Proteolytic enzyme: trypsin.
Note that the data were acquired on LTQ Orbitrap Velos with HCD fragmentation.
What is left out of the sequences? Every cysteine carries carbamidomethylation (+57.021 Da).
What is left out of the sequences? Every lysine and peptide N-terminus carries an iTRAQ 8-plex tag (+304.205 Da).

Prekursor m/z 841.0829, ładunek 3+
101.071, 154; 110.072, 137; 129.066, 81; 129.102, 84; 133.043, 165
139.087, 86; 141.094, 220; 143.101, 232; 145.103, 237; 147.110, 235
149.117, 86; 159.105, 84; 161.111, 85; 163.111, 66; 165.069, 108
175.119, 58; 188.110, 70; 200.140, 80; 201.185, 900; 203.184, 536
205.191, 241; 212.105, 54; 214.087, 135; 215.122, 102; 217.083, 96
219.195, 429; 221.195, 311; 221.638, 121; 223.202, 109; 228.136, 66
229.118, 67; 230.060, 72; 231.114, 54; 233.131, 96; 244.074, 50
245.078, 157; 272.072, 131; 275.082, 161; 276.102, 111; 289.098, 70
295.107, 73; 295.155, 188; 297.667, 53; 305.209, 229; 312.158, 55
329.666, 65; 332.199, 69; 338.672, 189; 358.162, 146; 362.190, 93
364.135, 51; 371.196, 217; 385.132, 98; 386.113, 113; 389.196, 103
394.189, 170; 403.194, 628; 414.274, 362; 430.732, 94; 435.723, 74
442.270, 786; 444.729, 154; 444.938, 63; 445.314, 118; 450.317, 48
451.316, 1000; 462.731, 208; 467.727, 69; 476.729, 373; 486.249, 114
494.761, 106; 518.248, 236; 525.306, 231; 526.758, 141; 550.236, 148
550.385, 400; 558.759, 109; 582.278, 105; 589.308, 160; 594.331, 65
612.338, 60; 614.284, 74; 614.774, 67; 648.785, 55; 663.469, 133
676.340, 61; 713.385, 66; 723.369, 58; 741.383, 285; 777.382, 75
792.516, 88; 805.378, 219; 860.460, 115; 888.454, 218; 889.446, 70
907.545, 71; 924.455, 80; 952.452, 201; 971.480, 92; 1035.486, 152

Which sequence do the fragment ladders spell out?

In neutral form, the 3+ precursor at m/z 841.0829 has a mass of 2520.227 Da.

In the y series, reading runs from the C-terminus and begins at water plus a proton (19.018):
y1 451.316: +432.298 = K(+304.21)
y2 550.385: +99.069 = V
y3 663.469: +113.084 = L/I
y4 792.516: +129.047 = E
y5 907.545: +115.029 = D
Going from the last y ion to the whole peptide (MH+): 1613.69 = residues left unassigned

The b series is read from the N-terminus and starts from a proton (1.007):
b1 442.270: +441.263 = H with the terminal +304.21
b2 589.308: +147.038 = M(+15.99)
b3 676.340: +87.032 = S
b4 805.378: +129.038 = E
b5 952.452: +147.074 = F

Given the precursor mass, the b ion at 952.452 and the y ion at 907.545 break bonds that are 662.24 apart: residues left unassigned

That gives HM[Oxidation]SEF{662.24}DELVK; these steps do not settle the rest. Leu and Ile weigh the same, so both are written L.

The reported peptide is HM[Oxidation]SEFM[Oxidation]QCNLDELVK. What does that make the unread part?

M[Oxidation]QC[Carbamidomethyl]NL weighs 662.252, for the gap of 662.24.
The whole peptide comes to 2520.227 Da, against 2520.227 measured.

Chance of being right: 0.99
Peak assignments: 101.071 -> immonium Q, 110.072 -> immonium H, 133.043 -> immonium C(cam), 221.638 -> b1++, 295.155 -> b2++, 305.209 -> intact tag, 329.666 -> b3-H2O++, 338.672 -> b3++, 358.162 -> int LDE, 394.189 -> b4-H2O++, 403.194 -> b4++, 414.274 -> a1, 442.270 -> b1, 451.316 -> y1, 467.727 -> b5-H2O++, 476.729 -> b5++, 525.306 -> b2-CH4SO, 550.236 -> b6++, 550.385 -> y2, 589.308 -> b2, 612.338 -> b3-CH4SO, 614.284 -> b7++, 663.469 -> y3, 676.340 -> b3, 741.383 -> b4-CH4SO, 777.382 -> a4, 792.516 -> y4, 805.378 -> b4, 888.454 -> b5-CH4SO, 889.446 -> b5-CH4SO isotope, 907.545 -> y5, 924.455 -> a5, 952.452 -> b5, 1035.486 -> b6-CH4SO